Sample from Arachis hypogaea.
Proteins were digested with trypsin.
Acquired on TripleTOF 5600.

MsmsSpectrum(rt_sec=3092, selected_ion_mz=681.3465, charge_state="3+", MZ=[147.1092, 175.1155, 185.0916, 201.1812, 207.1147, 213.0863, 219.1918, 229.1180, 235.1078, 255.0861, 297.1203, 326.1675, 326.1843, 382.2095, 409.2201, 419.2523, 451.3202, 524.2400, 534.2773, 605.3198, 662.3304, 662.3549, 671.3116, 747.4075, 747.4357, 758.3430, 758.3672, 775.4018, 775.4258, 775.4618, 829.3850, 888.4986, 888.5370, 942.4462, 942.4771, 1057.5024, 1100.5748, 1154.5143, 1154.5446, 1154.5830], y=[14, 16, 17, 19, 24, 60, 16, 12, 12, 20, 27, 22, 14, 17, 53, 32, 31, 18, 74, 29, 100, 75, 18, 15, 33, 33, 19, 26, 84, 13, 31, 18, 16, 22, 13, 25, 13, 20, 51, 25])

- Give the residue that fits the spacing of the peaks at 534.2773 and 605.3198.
  That is a gap of 71.0425, so it matches alanine (A) (residue mass 71.0371).

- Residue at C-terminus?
  The residue is arginine (R).

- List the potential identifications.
  (itraq8)-NDAGLLPDLASFDSFR [99%]

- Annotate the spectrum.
  y(1) 175.1155, int(PD-CO) 185.0916, int(PD) 213.0863, int(DL) 229.1180, int(SF) 235.1078, int(LPD) 326.1675, y(3) 409.2201, b(1) 419.2523, y(4) 524.2400, b(2) 534.2773, b(3) 605.3198, b(4) 662.3304, y(5) 671.3116, y(6) 758.3430, b(5) 775.4258, y(7) 829.3850, b(6) 888.4986, y(8) 942.4771, y(9) 1057.5024, b(8) 1100.5748, y(10) 1154.5446

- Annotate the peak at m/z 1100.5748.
  m/z 1100.5748: b(8), the first 8 residues (NDAGLLPD), charge 1+.